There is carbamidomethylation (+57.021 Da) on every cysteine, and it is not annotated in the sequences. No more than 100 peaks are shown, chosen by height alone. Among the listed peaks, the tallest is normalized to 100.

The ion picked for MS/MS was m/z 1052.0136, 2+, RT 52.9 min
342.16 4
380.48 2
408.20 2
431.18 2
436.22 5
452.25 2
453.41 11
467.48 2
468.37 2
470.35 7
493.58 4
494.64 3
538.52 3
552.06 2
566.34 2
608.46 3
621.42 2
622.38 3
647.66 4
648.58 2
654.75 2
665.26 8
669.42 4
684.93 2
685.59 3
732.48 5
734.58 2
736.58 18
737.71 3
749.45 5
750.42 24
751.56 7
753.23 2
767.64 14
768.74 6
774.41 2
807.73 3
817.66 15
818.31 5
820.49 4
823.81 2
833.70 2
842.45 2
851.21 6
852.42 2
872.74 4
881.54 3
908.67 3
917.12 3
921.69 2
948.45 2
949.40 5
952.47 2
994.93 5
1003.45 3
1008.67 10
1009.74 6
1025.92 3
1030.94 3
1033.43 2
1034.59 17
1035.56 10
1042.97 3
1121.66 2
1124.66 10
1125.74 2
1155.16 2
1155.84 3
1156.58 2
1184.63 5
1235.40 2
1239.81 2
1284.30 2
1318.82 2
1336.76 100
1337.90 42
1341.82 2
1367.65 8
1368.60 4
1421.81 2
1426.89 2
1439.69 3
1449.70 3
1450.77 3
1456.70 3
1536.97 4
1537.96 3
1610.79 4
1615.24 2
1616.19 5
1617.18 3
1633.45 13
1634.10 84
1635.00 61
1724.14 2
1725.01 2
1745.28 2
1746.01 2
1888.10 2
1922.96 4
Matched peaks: 493.58 (y4); 608.46 (y5); 736.58 (y7); 1124.66 (y10); 1336.76 (y12); 1449.70 (y13); 1536.97 (y14); 1634.10 (y15); 817.66 (y15++); 881.54 (y16++); 917.12 (y17++); 342.16 (b4); 470.35 (b5); 767.64 (b8); 1367.65 (b13); 1610.79 (b16); 1922.96 (b19); 1318.82 (y12-H2O); 453.41 (b5-NH3); 749.45 (b8-H2O); 750.42 (b8-NH3); 1421.81 (b14-NH3); 737.71 (y7 iso1); 751.56 (b8-NH3 iso1); 768.74 (b8 iso1); 1125.74 (y10 iso1); 1337.90 (y12 iso1); 1368.60 (b13 iso1); 1537.96 (y14 iso1); 1635.00 (y15 iso1)
Matches: {"VGNAQPSLPDCLDAGDLAQR[+6.0201]": "99%"}
Mods: a heavy SILAC label on R20; Theoretical neutral mass: 2102.0158 Da; Precursor mass error: -1.5 ppm; Intensity explained: 66%; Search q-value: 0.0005; Protein's organism: Mus musculus; Measured neutral mass: 2102.013 Da

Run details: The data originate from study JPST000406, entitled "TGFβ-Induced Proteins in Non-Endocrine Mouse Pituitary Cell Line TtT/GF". organism=Mus musculus. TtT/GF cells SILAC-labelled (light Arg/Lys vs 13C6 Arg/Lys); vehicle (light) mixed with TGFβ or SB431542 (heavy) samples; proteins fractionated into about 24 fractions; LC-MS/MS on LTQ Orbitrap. Experimental condition: strain: TtT/GF; material: cultured cells; silac mix: vehicle (light) and TGFβ (heavy); fraction: fraction 2. The proteins underwent trypsin digestion. Spectra from LTQ Orbitrap. The fragment scans are low resolution (about ±0.5 m/z).